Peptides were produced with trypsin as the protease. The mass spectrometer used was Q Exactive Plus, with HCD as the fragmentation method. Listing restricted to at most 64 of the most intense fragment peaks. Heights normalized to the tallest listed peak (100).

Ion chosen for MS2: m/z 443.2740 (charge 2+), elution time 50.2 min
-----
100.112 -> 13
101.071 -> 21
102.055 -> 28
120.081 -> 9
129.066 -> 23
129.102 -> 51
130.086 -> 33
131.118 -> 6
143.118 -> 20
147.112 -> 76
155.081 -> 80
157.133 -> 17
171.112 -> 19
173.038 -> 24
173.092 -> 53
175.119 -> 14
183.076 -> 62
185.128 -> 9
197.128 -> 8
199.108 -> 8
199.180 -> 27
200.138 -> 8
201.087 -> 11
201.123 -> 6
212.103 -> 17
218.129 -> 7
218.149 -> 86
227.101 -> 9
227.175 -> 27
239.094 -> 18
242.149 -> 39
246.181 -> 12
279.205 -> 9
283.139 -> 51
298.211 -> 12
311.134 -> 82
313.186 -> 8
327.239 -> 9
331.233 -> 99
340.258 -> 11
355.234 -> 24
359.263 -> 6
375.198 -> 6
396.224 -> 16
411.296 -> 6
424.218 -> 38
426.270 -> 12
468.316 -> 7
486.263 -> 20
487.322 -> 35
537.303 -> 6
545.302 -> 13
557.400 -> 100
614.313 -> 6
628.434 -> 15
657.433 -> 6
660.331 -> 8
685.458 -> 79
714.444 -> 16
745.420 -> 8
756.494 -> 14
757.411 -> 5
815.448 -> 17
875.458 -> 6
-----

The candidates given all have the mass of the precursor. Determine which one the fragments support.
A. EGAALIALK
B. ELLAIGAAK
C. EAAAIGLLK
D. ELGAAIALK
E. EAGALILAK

Choose E, EAGALILAK. b and y ion matches: 6 for A, 3 for B, 4 for C, 3 for D and 9 for E.

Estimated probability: 99%
Annotated peaks: y5 at 557.400 | y3 at 331.233 | y2 at 218.149 | b4-H2O at 311.134 | y7 at 685.458 | y1 at 147.112 | b2-H2O at 183.076 | a2 at 173.092 | y1-H2O at 129.102 | GAL internal at 242.149 | b5-H2O at 424.218 | y1-NH3 at 130.086 | a1 at 102.055 | LI internal at 227.175 | LI-CO internal at 199.180 | GALI internal at 355.234 | AG internal at 129.066 | AG-CO internal at 101.071 | AL-CO internal at 157.133 | y6 at 628.434 | y8 at 756.494 | ALI internal at 298.211 | b2 at 201.087 | LIL internal at 340.258 | AL internal at 185.128 | y5++ at 279.205 | y2-H2O at 200.138 | AGAL internal at 313.186 | y2-NH3 at 201.123 | ALIL internal at 411.296 | b6-H2O at 537.303